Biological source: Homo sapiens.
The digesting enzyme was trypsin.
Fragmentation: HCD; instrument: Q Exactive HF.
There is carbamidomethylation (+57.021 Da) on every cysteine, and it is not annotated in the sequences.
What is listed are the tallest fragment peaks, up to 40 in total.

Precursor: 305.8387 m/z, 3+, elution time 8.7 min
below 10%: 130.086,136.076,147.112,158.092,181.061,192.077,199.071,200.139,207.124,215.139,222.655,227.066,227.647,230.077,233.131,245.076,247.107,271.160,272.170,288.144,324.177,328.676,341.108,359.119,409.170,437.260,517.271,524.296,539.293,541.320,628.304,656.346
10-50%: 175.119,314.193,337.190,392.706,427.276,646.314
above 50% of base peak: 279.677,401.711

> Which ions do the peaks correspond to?
175.119 = y1 | 222.655 = y3++ | 279.677 = y4++ | 337.190 = y5++ | 401.711 = y6++ | 158.092 = y1-NH3 | 314.193 = y2-NH3 | 427.276 = y3-NH3 | 541.320 = y4-NH3 | 271.160 = y4-NH3++ | 656.346 = y5-NH3 | 328.676 = y5-NH3++ | 392.706 = y6-H2O++ | 215.139 = a2 | 227.066 = int(ED-H2O) | 230.077 = int(DN) | 245.076 = int(ED) | 341.108 = int(EDN-H2O) | 359.119 = int(EDN)

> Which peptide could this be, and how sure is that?
LEDNIRR
P(correct): 0.99

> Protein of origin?
Apolipoprotein L1 (APOL1, O14791), residues 151 to 157.

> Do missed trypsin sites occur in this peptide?
The peptide has 1, after R6.